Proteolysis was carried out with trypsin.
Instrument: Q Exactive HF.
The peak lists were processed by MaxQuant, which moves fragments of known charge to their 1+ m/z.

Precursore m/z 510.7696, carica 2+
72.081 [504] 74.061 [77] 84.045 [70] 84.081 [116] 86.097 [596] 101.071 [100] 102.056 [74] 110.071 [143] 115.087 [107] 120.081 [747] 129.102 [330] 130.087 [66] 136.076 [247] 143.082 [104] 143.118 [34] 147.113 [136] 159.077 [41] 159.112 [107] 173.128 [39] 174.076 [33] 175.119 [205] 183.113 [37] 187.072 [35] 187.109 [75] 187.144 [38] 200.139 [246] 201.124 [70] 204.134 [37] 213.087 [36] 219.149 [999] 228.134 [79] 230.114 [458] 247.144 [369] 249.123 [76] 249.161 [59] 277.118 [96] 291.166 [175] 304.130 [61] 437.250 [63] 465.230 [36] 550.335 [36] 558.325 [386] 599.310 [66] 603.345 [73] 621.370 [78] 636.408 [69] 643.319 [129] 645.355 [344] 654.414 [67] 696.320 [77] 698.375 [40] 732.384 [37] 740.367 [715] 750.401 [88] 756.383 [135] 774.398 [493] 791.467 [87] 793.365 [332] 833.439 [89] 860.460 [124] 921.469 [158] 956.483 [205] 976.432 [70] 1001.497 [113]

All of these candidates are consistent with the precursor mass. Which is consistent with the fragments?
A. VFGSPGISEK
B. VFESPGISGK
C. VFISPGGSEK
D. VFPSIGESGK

Candidate B, VFESPGISGK. Counting the matched b and y ions gives 4 for A, 8 for B, 4 for C and 6 for D.

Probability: 0.99
Matched peaks: 219.149 -> a2; 120.081 -> imm. F; 86.097 -> imm. L/I; 72.081 -> imm. V; 774.398 -> y8; 558.325 -> y6; 247.144 -> b2; 645.355 -> y7; 129.102 -> y1-18; 291.166 -> y3; 921.469 -> y9; 147.113 -> y1; 756.383 -> y8-18; 84.081 -> imm. K-17; 277.118 -> int FE; 249.123 -> int FE-28; 187.109 -> y2-17; 102.056 -> imm. E; 201.124 -> int IS; 84.045 -> imm. E-18; 130.087 -> y1-17; 173.128 -> int IS-28; 204.134 -> y2; 183.113 -> int IS-18